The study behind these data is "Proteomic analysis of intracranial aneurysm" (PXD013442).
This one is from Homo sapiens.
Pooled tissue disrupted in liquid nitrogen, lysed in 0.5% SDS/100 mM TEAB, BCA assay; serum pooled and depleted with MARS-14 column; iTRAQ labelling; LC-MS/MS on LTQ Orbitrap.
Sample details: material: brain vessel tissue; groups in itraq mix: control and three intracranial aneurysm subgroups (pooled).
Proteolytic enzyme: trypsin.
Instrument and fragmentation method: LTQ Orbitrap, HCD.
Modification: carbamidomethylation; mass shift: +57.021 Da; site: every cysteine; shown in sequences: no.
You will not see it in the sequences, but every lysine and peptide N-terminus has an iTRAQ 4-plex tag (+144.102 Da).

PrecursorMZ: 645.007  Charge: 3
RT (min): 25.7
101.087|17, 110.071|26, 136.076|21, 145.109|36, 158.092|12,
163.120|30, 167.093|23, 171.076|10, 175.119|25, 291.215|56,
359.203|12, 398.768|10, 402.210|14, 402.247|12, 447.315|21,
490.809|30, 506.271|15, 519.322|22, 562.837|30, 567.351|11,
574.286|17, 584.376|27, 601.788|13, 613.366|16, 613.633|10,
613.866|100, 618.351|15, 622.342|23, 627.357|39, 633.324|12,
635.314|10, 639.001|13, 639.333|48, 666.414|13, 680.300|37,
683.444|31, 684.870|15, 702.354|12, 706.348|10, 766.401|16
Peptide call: QEYDESGPSIVHRK
Match confidence: 99%
Molecular formula: C78[13C]6H133N23[15N]2O27
Monoisotopic mass: 1931.9945 Da
Bond coverage: 11 of 13
Measured neutral mass: 1931.999 Da
Residues the ladder does not order: Q1-E2, P8-S9
Explained peaks:
291.215  y1
447.315  y2
584.376  y3
683.444  y4
398.768  y5(2+)
490.809  y7(2+)
519.322  y8(2+)
562.837  y9(2+)
627.357  y10(2+)
684.870  y11(2+)
766.401  y12(2+)
402.210  b2
680.300  b4
567.351  y3-NH3
666.414  y4-NH3
618.351  y10-H2O(2+)
639.001  p-H2O(3+)
639.333  p-NH3(3+)
110.071  H immonium
136.076  Y immonium
145.109  whole tag